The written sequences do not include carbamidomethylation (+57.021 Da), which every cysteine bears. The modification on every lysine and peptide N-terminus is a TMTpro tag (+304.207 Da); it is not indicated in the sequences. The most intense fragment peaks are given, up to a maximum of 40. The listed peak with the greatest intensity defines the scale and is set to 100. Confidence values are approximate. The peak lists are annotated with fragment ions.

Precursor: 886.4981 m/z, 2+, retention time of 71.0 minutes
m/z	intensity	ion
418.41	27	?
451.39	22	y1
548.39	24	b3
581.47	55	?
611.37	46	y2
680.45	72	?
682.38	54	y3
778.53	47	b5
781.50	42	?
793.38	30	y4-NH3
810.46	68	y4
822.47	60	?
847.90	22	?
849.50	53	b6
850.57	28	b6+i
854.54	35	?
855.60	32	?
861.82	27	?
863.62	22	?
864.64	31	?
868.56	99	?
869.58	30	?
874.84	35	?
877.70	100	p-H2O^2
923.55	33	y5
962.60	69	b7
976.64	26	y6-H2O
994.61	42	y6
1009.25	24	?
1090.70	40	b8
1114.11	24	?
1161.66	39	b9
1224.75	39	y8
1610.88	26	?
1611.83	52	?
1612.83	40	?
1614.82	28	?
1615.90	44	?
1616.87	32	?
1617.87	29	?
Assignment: GSVTEAIQACK
Estimated confidence: 99%
Not ruled out: -
Chemical formula: C63[13C]14H132N16[15N]4O24S; Calculated mass: 1770.9795 Da; Error: +1.2 ppm; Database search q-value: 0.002; Organism: Rattus norvegicus; Neutral mass: 1770.982 Da; Termini: one end was not made by the enzyme; Residues the ladder does not order: G1-V3, T4-E5

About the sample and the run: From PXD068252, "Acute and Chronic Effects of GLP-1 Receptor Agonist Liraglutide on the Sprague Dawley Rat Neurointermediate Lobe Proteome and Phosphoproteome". Species: Rattus norvegicus. Experimental condition: material: neurointermediate lobe of pituitary; strain: Sprague Dawley; fraction: 10. The enzyme used for digestion was trypsin. Instrument used: Orbitrap Fusion Lumos. Fragmentation used: CID. Expect fragment mass errors of up to 0.5 m/z.